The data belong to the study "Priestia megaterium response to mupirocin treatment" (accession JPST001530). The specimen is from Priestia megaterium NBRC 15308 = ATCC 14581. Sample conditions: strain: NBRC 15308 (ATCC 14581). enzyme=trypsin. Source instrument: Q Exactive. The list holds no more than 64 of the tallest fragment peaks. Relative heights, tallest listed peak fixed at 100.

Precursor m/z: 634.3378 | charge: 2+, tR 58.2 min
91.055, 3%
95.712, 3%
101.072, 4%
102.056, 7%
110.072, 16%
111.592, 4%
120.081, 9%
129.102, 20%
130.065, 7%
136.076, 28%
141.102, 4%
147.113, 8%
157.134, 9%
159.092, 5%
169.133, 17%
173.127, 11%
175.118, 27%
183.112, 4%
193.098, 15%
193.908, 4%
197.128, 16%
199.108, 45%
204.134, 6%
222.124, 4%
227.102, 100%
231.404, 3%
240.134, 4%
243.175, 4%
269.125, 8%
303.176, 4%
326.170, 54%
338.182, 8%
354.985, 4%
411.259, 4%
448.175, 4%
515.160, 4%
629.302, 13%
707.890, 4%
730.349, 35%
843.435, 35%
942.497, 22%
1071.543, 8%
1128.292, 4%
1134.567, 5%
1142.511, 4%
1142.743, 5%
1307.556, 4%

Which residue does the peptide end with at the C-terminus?
Arginine (R).

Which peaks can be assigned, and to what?
101.072 [Q immonium], 102.056 [E immonium], 136.076 [Y immonium], 169.133 [a2], 175.118 [y1], 197.128 [b2], 199.108 [internal PE-CO], 227.102 [internal PE], 303.176 [y2], 326.170 [b3], 629.302 [y4], 730.349 [y5], 843.435 [y6], 942.497 [y7], 1071.543 [y8]

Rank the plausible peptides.
VPEVLTYYQR [0.99]

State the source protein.
ATP-dependent DNA helicase (pcrA, A0A0B6AB41), residues 206 to 215.

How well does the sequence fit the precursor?
Expected m/z 634.3377; deviation +0.2 ppm.

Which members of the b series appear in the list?
b2 and b3.

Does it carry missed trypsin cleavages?
No.